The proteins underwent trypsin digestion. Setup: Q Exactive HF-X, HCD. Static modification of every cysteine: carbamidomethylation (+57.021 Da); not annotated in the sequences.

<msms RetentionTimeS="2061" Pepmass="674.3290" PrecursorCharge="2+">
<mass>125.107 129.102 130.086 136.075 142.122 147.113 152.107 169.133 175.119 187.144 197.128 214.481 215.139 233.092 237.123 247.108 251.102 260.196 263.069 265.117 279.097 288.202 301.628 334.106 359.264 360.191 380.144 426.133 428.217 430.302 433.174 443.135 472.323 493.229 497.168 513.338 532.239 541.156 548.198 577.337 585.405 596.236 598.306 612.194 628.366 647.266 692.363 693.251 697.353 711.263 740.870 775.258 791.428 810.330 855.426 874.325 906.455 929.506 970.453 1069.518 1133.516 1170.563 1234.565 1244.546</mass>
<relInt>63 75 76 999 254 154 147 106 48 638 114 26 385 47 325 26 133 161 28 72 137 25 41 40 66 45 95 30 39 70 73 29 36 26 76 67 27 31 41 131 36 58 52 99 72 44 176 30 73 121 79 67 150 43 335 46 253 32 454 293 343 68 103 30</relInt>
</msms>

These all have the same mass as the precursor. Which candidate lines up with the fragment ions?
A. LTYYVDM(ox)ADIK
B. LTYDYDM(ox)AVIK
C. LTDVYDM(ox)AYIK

Option: B; peptide: LTYDYDM(ox)AVIK.

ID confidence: 0.99
Fragment assignments: y(1)-H2O (129.102); y(1)-NH3 (130.086); imm(Y) (136.075); y(1) (147.113); a(2) (187.144); b(2)-H2O (197.128); b(2) (215.139); int TY-CO (237.123); int TY-H2O (247.108); int YD-CO (251.102); y(2) (260.196); int DM(ox) (263.069); int TY (265.117); int YD (279.097); int DM(ox)A (334.106); y(3) (359.264); b(3)-H2O (360.191); int TYD (380.144); int YDM(ox) (426.133); y(7)^2+ (428.217); y(4) (430.302); int DM(ox)AV (433.174); b(4) (493.229); int YDM(ox)A (497.168); y(5)-CH4SO (513.338); int DYDM(ox) (541.156); y(5) (577.337); y(6)-CH4SO (628.366); y(6) (692.363); y(7)-CH4SO (791.428); y(7) (855.426); y(8)-CH4SO (906.455); y(8) (970.453); y(9)-CH4SO (1069.518); y(9) (1133.516); y(10)-CH4SO (1170.563); y(10) (1234.565)